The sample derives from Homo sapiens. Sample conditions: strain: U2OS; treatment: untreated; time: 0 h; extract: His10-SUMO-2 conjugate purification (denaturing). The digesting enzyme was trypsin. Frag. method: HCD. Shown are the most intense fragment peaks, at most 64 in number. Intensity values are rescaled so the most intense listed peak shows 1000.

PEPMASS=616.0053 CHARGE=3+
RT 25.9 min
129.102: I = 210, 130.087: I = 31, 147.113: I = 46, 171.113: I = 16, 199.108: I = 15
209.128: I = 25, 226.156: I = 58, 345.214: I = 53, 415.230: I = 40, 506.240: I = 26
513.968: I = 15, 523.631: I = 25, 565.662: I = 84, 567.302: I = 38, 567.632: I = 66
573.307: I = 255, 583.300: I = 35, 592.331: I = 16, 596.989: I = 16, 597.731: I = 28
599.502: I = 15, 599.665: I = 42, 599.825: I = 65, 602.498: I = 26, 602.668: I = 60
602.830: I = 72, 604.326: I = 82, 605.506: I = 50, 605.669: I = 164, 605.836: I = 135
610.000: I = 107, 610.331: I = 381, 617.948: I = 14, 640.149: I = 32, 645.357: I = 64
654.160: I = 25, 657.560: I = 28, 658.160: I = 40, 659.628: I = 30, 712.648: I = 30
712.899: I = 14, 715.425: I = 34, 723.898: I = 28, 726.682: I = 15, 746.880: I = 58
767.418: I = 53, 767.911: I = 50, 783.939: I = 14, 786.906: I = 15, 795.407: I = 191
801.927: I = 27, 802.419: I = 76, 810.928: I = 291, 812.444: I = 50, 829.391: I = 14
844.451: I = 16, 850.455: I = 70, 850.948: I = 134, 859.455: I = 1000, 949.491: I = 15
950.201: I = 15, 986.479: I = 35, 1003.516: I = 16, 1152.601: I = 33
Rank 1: KPSSSSLRNSSPIRMAK
Match probability: 90%
Modified residues: none
Elemental formula: C76H136N26O25S
Theoretical neutral mass: 1844.9891 Da
Explained intensity: 59%
Stretches of unproven order: S5-S11, P12-A16
Assignments:
147.113	y1
715.425	y6
723.898	y13^2
767.418	y14^2
810.928	y15^2
859.455	y16^2
573.307	y16^3
226.156	b2
850.455	b16^2
129.102	y1-H2O
130.087	y1-NH3
801.927	y15-H2O^2
802.419	y15-NH3^2
850.948	y16-NH3^2
209.128	b2-NH3
610.000	parent-H2O^3
610.331	parent-NH3^3